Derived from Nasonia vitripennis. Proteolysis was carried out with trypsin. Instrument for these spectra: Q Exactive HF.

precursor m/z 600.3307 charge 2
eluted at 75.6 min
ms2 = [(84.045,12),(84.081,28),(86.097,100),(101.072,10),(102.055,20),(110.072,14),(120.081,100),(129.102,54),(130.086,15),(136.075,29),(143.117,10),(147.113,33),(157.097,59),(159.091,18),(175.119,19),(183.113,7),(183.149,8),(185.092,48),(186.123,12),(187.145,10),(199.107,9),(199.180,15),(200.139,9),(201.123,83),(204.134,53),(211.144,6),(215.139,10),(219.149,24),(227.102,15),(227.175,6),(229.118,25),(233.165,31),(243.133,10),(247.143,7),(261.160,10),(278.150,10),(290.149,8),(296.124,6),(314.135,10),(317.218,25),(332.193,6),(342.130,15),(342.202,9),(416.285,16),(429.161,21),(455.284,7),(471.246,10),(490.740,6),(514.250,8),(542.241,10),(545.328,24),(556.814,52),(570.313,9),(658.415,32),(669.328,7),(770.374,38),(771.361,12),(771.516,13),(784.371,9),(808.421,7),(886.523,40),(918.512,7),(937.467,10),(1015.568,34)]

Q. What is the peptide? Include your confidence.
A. SPEDLIEVIGK, probability 0.99

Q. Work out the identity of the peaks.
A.
| m/z | ion |
|---|---|
| 84.045 | imm E-H2O |
| 84.081 | imm K-NH3 |
| 86.097 | imm L/I |
| 102.055 | imm E |
| 129.102 | y1-H2O |
| 130.086 | y1-NH3 |
| 147.113 | y1 |
| 157.097 | a2 |
| 185.092 | b2 |
| 186.123 | y2-H2O |
| 199.107 | internal PE-CO |
| 199.180 | internal LI-CO |
| 201.123 | internal DL-CO |
| 204.134 | y2 |
| 215.139 | internal IE-CO |
| 227.102 | internal PE |
| 227.175 | internal LI |
| 229.118 | internal DL |
| 243.133 | internal IE |
| 296.124 | b3-H2O |
| 314.135 | b3 |
| 317.218 | y3 |
| 342.130 | internal PED |
| 342.202 | internal DLI |
| 416.285 | y4 |
| 429.161 | b4 |
| 455.284 | internal LIEV |
| 471.246 | internal EDLI |
| 514.250 | a5 |
| 542.241 | b5 |
| 545.328 | y5 |
| 556.814 | y10++ |
| 658.415 | y6 |
| 784.371 | b7 |
| 886.523 | y8 |
| 1015.568 | y9 |

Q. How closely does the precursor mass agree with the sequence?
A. m/z (calc) = 600.3295; error = +1.9 ppm.

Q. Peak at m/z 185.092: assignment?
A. The identity of the m/z 185.092 peak is b2: the first 2 residues (SP), charge 1+.

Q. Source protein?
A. Protein odr-4 homolog (100121663, A0A7M7LJK0), residues 240 to 250.

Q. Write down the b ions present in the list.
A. b2, b3, b4, b5 and b7.